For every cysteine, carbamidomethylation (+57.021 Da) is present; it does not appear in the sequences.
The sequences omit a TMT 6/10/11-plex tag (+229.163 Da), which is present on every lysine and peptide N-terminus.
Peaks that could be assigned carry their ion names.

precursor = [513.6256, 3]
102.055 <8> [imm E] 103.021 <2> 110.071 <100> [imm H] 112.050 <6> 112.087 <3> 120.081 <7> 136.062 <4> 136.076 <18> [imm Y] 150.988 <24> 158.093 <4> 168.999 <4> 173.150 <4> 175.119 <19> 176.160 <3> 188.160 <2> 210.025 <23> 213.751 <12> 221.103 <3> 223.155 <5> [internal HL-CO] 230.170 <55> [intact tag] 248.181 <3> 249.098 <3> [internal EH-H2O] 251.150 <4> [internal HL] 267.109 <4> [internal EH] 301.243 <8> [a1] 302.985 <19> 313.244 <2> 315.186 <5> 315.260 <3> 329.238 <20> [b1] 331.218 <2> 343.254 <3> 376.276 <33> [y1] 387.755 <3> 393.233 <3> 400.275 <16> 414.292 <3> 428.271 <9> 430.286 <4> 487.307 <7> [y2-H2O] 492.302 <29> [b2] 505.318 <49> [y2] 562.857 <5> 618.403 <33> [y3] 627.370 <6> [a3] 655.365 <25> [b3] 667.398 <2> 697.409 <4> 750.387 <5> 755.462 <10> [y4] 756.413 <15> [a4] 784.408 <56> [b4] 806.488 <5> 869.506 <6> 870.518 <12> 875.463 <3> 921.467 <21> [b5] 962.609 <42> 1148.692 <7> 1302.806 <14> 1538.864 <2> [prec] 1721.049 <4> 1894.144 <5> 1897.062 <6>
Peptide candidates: {"VYYEHLEK": "confident, 99%"}
Theoretical neutral mass: 1537.8546 Da
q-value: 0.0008
Protein match: Small subunit processome component 20 homolog (UTP20, O75691)
Protein positions: 758-765
Protein's organism: Homo sapiens
Observed mass: 1537.855 Da
Order not shown by the fragments: none

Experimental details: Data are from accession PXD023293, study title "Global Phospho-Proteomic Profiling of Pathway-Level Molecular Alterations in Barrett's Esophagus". Sample organism: Homo sapiens. Sample details: material: esophageal biopsy; multiplexed: Barrett's esophagus, paired adjacent normal and non-Barrett's control biopsies. Proteins were cut into peptides with trypsin. Acquisition instrument: Q Exactive HF-X. The peak lists were processed by MaxQuant, which moves fragments of known charge to their 1+ m/z.